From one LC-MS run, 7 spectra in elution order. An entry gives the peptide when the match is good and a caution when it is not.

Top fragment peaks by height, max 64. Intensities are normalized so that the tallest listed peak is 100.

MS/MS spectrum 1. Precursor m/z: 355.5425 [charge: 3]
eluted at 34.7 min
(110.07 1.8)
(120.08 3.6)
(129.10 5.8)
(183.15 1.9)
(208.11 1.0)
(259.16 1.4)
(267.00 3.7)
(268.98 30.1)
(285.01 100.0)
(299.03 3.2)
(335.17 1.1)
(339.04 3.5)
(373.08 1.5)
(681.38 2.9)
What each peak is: none made
Shortlist: no confident match

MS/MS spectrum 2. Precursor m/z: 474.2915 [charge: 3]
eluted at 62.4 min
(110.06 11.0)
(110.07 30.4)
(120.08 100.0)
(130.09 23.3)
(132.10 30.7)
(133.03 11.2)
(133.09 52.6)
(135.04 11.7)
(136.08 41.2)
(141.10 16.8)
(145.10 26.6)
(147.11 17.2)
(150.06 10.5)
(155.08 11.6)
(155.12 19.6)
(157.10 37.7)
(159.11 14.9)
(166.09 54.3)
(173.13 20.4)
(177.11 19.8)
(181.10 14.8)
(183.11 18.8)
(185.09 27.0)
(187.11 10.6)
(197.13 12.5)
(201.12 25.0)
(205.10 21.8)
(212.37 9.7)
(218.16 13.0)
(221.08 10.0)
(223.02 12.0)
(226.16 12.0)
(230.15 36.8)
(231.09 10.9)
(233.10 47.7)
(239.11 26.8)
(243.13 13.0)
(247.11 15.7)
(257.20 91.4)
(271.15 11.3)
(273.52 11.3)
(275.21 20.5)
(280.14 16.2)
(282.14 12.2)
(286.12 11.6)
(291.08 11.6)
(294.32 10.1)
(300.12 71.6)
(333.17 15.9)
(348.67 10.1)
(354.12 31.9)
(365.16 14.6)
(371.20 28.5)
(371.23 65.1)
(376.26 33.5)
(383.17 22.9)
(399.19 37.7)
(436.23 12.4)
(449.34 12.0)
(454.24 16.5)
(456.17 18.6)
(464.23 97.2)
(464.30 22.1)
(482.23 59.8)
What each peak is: none made
Shortlist: none found

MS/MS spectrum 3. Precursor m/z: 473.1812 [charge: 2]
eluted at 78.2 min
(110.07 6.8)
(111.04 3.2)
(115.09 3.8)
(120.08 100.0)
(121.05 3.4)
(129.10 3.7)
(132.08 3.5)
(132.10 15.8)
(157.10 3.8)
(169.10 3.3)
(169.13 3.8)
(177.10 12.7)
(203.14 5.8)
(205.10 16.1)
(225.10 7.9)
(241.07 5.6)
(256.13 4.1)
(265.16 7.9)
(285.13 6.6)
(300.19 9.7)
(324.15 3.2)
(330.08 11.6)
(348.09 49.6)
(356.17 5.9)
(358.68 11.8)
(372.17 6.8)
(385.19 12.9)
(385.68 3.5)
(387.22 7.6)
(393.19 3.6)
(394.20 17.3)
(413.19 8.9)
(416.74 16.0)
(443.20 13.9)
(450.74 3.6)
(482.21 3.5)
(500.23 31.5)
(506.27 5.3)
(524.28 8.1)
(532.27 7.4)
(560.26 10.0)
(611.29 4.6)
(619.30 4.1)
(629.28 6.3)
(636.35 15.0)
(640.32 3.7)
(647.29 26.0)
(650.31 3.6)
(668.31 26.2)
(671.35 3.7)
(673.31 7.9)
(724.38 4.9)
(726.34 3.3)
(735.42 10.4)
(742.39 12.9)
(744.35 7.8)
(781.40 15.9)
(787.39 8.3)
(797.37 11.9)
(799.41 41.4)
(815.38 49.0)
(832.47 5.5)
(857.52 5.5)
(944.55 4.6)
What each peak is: none made
Shortlist: unassigned
Seems to contain ions of: FGAFHSPAL/2 at m/z 473.74, with y1+ 132.10, y2+ 203.14, b2+ 205.10, y3+ 300.19, y4+ 387.22, y5+ 524.28, b5+ 560.26, b6+ 647.29, y6+ 671.35, y7+ 742.39, b7+ 744.35, y8+ 799.41, b8+ 815.38

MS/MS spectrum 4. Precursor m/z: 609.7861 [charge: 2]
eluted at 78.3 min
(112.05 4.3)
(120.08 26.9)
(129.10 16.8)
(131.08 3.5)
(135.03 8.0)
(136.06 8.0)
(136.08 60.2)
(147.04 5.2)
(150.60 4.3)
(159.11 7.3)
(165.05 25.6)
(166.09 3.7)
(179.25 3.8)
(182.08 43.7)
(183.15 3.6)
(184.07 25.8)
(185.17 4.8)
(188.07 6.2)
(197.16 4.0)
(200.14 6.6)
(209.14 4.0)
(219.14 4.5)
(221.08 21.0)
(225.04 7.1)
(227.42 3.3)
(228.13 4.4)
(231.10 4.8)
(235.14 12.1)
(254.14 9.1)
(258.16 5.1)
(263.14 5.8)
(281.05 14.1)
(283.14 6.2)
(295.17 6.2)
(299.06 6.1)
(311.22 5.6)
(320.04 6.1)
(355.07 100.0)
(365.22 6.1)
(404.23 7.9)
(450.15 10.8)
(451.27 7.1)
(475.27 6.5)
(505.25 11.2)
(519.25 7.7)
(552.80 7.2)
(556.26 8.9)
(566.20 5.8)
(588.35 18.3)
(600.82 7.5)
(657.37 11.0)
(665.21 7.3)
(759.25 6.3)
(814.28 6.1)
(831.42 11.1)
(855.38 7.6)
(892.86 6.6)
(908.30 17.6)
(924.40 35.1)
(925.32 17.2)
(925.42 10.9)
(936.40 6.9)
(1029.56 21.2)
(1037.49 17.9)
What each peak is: none made
Shortlist: unassigned

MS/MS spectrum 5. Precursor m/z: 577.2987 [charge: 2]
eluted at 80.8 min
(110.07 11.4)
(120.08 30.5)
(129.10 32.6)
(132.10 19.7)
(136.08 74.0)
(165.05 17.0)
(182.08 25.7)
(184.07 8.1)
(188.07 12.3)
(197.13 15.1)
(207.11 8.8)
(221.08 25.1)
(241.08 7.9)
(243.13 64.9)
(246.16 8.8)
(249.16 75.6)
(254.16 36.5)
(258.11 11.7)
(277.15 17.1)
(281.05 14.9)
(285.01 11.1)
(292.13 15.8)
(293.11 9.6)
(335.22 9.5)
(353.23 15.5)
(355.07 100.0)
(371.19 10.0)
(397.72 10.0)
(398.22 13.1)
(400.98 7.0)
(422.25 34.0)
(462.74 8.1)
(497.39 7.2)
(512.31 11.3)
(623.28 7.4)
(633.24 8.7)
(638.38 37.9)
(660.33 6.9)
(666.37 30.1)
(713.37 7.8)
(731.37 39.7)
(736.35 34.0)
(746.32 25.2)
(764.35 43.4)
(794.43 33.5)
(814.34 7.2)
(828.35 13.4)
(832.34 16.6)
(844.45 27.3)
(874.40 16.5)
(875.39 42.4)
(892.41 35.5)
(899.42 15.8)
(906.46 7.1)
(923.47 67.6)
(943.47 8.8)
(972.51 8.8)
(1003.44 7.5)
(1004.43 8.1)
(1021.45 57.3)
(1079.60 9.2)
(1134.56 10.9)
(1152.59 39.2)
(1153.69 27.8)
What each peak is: none made
Shortlist: no reliable match

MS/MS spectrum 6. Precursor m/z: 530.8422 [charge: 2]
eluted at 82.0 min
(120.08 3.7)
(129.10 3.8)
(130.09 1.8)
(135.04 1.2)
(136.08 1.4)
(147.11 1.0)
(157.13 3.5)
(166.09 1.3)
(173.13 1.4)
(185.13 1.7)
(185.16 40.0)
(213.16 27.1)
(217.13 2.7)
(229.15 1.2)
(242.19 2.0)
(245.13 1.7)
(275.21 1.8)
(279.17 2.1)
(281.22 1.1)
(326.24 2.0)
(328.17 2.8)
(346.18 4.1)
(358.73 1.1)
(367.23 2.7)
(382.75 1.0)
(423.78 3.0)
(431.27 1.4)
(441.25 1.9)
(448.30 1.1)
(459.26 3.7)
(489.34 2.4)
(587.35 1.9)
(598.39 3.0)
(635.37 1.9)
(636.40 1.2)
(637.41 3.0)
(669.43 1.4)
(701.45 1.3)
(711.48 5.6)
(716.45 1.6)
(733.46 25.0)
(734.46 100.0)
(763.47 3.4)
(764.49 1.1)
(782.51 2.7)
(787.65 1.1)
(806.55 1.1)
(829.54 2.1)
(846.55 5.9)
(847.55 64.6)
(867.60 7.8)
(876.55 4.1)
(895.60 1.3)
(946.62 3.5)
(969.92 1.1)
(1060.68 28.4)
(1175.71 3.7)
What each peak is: y1+ +F 166.09, y2+ +L 279.17, y5+ +DKI 635.37, y6+ +K 763.47, y7+ +I 876.55, b2+ +AL 185.13, b6+ 669.43, b7+ +I 782.51, b8+ +L 895.60, b8++ 448.30, b7-H2O++ 382.75, a2+ 157.13, a8+ 867.60, p+ 1060.68, immonium F 120.08
Shortlist: {"ALIKDKILF": "90%"}
Further peaks fit a co-eluting peptide: LVIPFTIKK/2 at m/z 529.85, with y1+ 147.11, b2+ 213.16, y2+ 275.21, b3+ 326.24, y4+ 489.34, y6+ 733.46, y7+ 846.55

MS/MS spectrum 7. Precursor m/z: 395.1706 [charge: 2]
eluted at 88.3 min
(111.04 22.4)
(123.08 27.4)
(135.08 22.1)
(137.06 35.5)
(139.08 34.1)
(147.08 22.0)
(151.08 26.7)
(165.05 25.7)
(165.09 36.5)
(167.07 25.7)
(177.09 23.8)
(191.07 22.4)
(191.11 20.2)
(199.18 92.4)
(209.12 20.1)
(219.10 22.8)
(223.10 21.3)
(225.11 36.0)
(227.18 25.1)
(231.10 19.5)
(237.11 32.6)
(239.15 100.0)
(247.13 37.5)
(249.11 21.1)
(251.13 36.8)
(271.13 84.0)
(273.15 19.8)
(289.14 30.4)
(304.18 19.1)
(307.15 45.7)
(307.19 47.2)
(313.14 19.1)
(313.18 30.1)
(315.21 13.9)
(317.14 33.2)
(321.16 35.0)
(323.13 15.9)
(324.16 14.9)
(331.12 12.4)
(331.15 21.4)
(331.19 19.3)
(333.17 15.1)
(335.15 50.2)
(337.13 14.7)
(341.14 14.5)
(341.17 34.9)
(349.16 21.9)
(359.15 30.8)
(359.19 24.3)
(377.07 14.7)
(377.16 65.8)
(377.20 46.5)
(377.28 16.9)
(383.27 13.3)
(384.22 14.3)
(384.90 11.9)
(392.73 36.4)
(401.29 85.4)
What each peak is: none made
Shortlist: none found

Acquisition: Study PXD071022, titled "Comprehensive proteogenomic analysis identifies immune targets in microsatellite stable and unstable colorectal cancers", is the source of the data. Species of origin: Homo sapiens. These are peptides measured without any protease digest. MS instrument: Orbitrap Ascend.